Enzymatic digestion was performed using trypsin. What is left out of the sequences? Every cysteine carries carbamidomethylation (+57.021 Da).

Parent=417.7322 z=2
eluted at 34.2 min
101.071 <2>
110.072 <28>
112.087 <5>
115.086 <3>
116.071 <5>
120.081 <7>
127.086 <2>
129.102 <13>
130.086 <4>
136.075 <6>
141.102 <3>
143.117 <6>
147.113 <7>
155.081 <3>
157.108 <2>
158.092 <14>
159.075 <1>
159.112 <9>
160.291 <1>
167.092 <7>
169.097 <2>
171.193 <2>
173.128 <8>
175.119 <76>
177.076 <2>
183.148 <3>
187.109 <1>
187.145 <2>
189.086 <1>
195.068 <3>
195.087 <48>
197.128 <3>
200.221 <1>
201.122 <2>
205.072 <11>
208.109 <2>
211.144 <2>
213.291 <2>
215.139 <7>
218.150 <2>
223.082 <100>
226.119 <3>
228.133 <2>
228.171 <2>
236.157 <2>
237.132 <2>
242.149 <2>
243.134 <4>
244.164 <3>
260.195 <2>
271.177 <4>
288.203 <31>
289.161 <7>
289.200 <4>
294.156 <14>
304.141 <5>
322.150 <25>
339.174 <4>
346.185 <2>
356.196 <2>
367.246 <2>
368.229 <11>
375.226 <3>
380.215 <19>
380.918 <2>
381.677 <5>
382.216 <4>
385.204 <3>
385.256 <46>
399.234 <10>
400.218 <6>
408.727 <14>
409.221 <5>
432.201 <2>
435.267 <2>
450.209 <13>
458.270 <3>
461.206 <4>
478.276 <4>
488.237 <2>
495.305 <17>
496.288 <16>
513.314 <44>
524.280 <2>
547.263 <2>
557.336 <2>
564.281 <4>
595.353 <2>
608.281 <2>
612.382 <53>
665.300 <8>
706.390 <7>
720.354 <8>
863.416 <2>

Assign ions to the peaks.
Imm-Q 101.071, Imm-H 110.072, Imm-R-NH3 112.087, y1-H2O 157.108, y1-NH3 158.092, y1 175.119, int(PI-CO) 183.148, a2 195.087, b2-H2O 205.072, int(PI) 211.144, b2 223.082, int(QP) 226.119, int(VQ) 228.133, int(HV) 237.132, y2-NH3 271.177, y2 288.203, a3 294.156, b3-H2O 304.141, b3 322.150, y3-H2O 367.246, y3-NH3 368.229, y6++ 375.226, y3 385.256, parent-H2O++ 408.727, parent-NH3++ 409.221, b4-H2O 432.201, b4 450.209, y4-H2O 495.305, y4-NH3 496.288, y4 513.314, b5 547.263, y5-NH3 595.353, y5 612.382

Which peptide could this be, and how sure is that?
1) [Formyl]-GHVQPIR, probability 90%

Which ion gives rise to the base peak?
That's b2 at m/z 223.082, in other words the first 2 residues (GH), charge 1+.

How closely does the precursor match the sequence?
Theory gives m/z 417.7327; the error is then -1.1 ppm.

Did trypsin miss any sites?
No.